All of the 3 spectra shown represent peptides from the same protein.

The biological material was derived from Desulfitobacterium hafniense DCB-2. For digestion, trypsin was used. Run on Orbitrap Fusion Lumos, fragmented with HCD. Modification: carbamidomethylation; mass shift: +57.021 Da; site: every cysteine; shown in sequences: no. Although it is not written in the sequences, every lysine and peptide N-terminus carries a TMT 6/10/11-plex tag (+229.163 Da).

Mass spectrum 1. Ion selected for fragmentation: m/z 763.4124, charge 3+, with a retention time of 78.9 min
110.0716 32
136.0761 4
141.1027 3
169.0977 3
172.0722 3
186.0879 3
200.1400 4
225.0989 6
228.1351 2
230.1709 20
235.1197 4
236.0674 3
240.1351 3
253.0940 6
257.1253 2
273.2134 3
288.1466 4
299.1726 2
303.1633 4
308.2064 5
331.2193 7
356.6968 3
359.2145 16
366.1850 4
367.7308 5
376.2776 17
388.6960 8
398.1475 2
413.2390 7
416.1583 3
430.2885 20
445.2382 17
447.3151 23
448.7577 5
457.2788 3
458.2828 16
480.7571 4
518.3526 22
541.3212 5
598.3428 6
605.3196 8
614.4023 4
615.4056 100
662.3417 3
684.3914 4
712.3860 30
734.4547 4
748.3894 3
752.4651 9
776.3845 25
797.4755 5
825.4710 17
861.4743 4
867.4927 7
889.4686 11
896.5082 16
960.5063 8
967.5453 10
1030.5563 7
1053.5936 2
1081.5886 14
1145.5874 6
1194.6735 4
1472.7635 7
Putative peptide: EVM[+15.9949]GNLAANLYDHPAAK - very high, 99%
Assignments: {"y1": 376.2776, "y2": 447.3151, "y3": 518.3526, "y4": 615.4056, "y4++": 308.2064, "y5": 752.4651, "y6": 867.4927, "y7": 1030.5563, "b1": 359.2145, "b2": 458.2828, "b3": 605.3196, "b4": 662.3417, "b5": 776.3845, "b6": 889.4686, "b7": 960.5063, "b9": 1145.5874, "b3-CH4SO": 541.3212, "b4-CH4SO": 598.3428, "b5-CH4SO": 712.3860, "b6-CH4SO": 825.4710, "b7-CH4SO": 896.5082, "b8-CH4SO": 967.5453, "b9-CH4SO": 1081.5886, "b10-CH4SO": 1194.6735, "b12-CH4SO": 1472.7635, "a1": 331.2193, "a2": 430.2885, "a5": 748.3894, "a6": 861.4743, "PA-CO internal": 141.1027, "PA internal": 169.0977, "GN internal": 172.0722, "AN internal": 186.0879, "NL-CO internal": 200.1400, "DH-CO internal": 225.0989, "NL internal": 228.1351, "HP internal": 235.1197, "PAA internal": 240.1351, "DH internal": 253.0940, "AAN internal": 257.1253, "NLA internal": 299.1726, "YDH internal": 416.1583, "imm(H)": 110.0716, "imm(Y)": 136.0761, "cleaved tag": 230.1709}

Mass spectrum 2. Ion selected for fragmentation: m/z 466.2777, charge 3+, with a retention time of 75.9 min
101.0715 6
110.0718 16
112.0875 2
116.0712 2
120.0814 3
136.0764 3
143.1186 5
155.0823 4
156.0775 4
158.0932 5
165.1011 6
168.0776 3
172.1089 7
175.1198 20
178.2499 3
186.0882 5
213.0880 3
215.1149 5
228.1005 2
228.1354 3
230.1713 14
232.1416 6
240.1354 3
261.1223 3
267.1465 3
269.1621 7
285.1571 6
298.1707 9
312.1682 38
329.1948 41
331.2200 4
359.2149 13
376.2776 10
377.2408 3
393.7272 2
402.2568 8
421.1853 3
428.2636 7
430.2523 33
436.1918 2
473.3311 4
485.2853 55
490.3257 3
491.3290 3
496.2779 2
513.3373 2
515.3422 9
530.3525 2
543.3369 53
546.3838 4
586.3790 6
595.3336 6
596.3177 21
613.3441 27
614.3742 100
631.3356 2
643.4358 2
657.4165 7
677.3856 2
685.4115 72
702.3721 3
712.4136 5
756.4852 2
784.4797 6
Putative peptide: EALAAVQGVPGR - very high, 99%
Assignments: {"y1": 175.1198, "y2": 232.1416, "y3": 329.1948, "y3++": 165.1011, "y4": 428.2636, "y5": 485.2853, "y6": 613.3441, "y7": 712.4136, "b1": 359.2149, "b2": 430.2523, "b3": 543.3369, "b4": 614.3742, "b5": 685.4115, "b6": 784.4797, "y1-NH3": 158.0932, "y2-NH3": 215.1149, "y3-NH3": 312.1682, "y6-NH3": 596.3177, "a1": 331.2200, "a2": 402.2568, "a3": 515.3422, "a4": 586.3790, "a5": 657.4165, "a6": 756.4852, "PG internal": 155.0823, "QG internal": 186.0882, "VQ internal": 228.1354, "VQG internal": 285.1571, "imm(Q)": 101.0715, "imm(R-NH3)": 112.0875, "cleaved tag": 230.1713}

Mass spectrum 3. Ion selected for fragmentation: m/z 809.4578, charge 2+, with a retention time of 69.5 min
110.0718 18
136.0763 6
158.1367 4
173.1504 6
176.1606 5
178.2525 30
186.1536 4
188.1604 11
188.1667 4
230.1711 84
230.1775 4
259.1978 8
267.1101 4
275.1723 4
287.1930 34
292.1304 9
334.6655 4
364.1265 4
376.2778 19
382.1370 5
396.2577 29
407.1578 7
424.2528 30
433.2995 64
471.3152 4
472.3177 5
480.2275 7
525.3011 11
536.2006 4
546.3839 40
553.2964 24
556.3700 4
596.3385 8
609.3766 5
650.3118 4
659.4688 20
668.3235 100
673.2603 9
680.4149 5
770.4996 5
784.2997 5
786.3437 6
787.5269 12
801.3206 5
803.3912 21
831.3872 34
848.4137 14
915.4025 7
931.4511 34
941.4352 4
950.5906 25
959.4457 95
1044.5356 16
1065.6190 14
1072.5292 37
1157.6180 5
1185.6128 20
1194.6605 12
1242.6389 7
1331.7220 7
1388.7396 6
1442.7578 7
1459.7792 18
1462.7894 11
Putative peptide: GHEDYQIIGK - very high, 99%
Assignments: {"y1": 376.2778, "y2": 433.2995, "y3": 546.3839, "y4": 659.4688, "y5": 787.5269, "y6": 950.5906, "y7": 1065.6190, "y8": 1194.6605, "y9": 1331.7220, "b1": 287.1930, "b2": 424.2528, "b3": 553.2964, "b4": 668.3235, "b5": 831.3872, "b6": 959.4457, "b6++": 480.2275, "b7": 1072.5292, "b8": 1185.6128, "b9": 1242.6389, "y5-NH3": 770.4996, "b4-H2O": 650.3118, "b6-H2O": 941.4352, "a1": 259.1978, "a2": 396.2577, "a3": 525.3011, "a5": 803.3912, "a6": 931.4511, "a7": 1044.5356, "a8": 1157.6180, "HE internal": 267.1101, "YQ internal": 292.1304, "HED-H2O internal": 364.1265, "HED internal": 382.1370, "DYQ internal": 407.1578, "EDYQ internal": 536.2006, "imm(H)": 110.0718, "imm(Y)": 136.0763, "cleaved tag": 230.1711}

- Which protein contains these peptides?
  UDP-N-acetylmuramoyl-L-alanyl-D-glutamate--2,6-diaminopimelate ligase (murE, B8FT61).

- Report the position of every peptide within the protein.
  EVMGNLAANLYDHPAAK (91-107), EALAAVQGVPGR (329-340), GHEDYQIIGK (464-473).

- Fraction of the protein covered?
  That is 39 of 495 residues, so 8%.